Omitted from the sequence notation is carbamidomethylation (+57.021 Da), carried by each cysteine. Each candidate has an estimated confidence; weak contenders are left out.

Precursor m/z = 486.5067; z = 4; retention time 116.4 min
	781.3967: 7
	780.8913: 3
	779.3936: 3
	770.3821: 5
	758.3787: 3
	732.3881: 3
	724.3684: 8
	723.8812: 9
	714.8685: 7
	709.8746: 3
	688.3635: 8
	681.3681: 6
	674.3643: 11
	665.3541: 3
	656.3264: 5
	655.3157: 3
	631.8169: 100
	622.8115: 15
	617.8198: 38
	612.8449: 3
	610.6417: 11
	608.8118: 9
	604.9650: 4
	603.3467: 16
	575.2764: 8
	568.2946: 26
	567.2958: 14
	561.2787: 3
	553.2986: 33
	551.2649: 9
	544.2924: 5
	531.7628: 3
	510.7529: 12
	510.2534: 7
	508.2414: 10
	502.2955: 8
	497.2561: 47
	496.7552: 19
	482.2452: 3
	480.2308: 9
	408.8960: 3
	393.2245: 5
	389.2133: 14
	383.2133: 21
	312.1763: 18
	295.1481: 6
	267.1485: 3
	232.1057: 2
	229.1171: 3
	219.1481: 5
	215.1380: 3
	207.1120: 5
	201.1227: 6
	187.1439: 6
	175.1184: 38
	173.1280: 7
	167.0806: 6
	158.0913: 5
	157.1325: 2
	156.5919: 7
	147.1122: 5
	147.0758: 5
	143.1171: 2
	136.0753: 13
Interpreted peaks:
156.5919	y2 2+
158.0913	y1-NH3
173.1280	a2
175.1184	y1
201.1227	b2
295.1481	y2-NH3
312.1763	y2
383.2133	y3
480.2308	y4-NH3
482.2452	p-NH3 4+
497.2561	y4
551.2649	y5-NH3
568.2946	y5
610.6417	y17 3+
714.8685	y13 2+
770.3821	y14-NH3 2+
First choice: ISSVQSIVPALEIANAHR, carrying a calcium ion in place of two protons (+37.947 Da) at an undetermined site
Conf.: high, 90%
Species: Mus musculus
Neutral mass: 1941.998 Da

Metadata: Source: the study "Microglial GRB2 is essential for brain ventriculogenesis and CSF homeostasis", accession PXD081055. The sample was obtained from Mus musculus. Conditions of this sample: material: whole brain; genotype: wild type (Grb2 fl/fl control). The protease used was trypsin. The spectra come from Q Exactive Plus, and fragmentation was by HCD.